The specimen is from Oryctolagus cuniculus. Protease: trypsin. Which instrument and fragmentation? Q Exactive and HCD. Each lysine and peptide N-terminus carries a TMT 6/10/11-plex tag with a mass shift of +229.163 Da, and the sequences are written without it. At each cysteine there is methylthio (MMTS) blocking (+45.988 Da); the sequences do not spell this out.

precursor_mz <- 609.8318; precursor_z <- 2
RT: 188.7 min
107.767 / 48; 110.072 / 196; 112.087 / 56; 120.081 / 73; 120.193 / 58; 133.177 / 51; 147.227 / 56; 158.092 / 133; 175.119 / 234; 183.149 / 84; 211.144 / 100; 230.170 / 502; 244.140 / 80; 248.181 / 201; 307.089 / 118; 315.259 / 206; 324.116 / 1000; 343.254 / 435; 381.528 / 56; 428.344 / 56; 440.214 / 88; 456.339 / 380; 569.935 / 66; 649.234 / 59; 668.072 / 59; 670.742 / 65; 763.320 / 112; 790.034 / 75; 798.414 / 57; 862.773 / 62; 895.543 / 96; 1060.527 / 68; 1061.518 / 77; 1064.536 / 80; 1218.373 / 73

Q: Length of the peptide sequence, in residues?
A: The peptide has 8 residues.

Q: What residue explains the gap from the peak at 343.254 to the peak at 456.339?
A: Subtraction gives 113.085, which matches the residue mass of leucine or isoleucine (L/I) (113.084).

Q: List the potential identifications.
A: LLPLNDCR
Conf.: 95%

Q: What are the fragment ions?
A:
imm R-NH3: 112.09
y1-NH3: 158.09
y1: 175.12
int. LP-CO: 183.15
int. LP: 211.14
tag ion: 230.17
y2-NH3: 307.09
a1: 315.26
y2: 324.12
b1: 343.25
a2: 428.34
int. PLND: 440.21
b2: 456.34
y6: 763.32
b6: 895.54

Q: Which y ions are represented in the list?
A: y1, y2 and y6.

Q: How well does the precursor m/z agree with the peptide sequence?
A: From the calculated m/z, 609.8304, an error of +2.2 ppm follows.